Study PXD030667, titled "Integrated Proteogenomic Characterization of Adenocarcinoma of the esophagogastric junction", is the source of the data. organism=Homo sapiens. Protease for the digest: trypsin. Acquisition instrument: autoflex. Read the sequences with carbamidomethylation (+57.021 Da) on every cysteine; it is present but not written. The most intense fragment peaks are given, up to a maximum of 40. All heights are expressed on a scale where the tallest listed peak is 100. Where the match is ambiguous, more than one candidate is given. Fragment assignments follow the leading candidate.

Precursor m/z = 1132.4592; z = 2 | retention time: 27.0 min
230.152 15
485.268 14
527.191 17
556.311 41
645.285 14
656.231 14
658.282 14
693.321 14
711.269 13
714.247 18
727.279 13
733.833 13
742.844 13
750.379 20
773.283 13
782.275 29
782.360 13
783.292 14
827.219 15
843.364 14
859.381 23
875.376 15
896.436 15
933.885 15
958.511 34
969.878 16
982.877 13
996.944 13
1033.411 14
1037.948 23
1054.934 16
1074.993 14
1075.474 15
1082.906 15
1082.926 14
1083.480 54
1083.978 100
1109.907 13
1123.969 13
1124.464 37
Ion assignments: 485.268 [y5+] | 556.311 [y6+ +A] | 958.511 [y10+] | 527.191 [b4+] | 656.231 [b5+ +E] | 996.944 [y20-H3PO4++] | 782.275 [b7-H3PO4+] | 1083.480 [parent-H3PO4++] | 1123.969 [parent-NH3++] | 1083.978 [parent-H3PO4++ isotope]
Call: [Acetyl]-MDHTEGS[Phospho]PAEEPPAHAPSPGK
Certainty: fairly high
Alternative assignments: none
Modified residues: acetylation on the N-terminus and phosphorylation on S7 | Formula: C92H139N26O37PS | Calculated mass: 2262.9253 Da | Explained intensity: 41% | From protein: Recombining binding protein suppressor of hairless (RBPJ, Q06330) | Taxon: Homo sapiens | Neutral mass: 2262.904 Da